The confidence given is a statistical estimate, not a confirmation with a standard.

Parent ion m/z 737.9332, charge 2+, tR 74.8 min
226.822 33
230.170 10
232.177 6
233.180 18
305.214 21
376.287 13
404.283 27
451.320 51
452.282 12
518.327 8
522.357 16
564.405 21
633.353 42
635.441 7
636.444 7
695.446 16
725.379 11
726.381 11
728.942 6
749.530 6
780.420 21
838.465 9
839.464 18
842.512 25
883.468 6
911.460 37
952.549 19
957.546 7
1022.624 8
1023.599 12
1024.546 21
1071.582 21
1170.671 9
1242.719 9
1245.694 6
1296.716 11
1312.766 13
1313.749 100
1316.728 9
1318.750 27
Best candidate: (+304.21)-VNDFMLK(+304.21)
Est. probability: 0.99
Modifications: a TMTpro tag on the N-terminus and a TMTpro tag on K7
Error: +0.5 ppm
Backbone bonds with an ion: 6 of 6
Protein match: AraC effector-binding domain-containing protein (Bd2765, Q6MJL0)
Location: 139-145
Measured neutral mass: 1473.852 Da
Assignments: y1+ = 451.320, y2+ = 564.405, y3+ = 695.446, y4+ = 842.512, y5+ = 957.546, y6+ = 1071.582, b1+ = 404.283, b2+ = 518.327, b3+ = 633.353, b4+ = 780.420, b5+ = 911.460, b6+ = 1024.546, a1+ = 376.287, a5+ = 883.468, tag ion = 305.214

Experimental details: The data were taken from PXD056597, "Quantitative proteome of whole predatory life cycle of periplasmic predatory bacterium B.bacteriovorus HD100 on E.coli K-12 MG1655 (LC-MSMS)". Organism of origin: Bdellovibrio bacteriovorus HD100. Sample conditions: strain: HD100 and K-12 MG1655; material: cell pellet; genotype: wild type; medium: Ca/HEPES buffer. Digestion protease: trypsin. Tandem mass spectra were obtained on Orbitrap Fusion Lumos.